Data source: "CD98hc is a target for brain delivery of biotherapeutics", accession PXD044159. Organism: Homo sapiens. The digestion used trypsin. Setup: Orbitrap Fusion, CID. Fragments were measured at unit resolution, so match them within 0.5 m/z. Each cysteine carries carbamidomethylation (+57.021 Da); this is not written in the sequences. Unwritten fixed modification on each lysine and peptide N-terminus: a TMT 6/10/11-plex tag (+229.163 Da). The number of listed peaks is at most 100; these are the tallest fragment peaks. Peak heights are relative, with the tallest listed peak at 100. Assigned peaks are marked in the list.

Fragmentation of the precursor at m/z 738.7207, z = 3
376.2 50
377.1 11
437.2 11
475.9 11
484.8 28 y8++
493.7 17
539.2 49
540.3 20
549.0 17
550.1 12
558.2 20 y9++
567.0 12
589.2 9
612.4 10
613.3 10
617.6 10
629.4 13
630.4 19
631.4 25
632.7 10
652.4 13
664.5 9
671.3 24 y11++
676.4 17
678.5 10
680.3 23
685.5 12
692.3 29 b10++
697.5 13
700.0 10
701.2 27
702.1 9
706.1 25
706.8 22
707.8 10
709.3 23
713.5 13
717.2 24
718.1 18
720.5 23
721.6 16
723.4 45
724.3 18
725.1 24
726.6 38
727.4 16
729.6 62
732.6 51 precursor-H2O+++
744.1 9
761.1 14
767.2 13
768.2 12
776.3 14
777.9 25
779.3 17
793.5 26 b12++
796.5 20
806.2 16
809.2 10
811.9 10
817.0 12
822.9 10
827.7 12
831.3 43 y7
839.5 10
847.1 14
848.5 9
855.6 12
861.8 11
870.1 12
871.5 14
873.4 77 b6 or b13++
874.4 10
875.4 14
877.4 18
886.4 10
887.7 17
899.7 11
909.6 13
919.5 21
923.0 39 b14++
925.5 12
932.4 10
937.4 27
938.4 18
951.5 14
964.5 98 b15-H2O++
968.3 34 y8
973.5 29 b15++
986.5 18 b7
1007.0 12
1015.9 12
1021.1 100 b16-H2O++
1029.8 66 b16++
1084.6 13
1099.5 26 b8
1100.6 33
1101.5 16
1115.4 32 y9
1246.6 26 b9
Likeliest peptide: VSTLQDLLFHSDCVTLH
Estimated confidence: 99%
Also possible: none close
Mods: only the fixed ones; Monoisotopic mass: 2213.1353 Da; Precursor mass error: +2.2 ppm; Backbone bonds with an ion: 9 of 16; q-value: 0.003; Species: Homo sapiens; Measured neutral mass: 2213.140 Da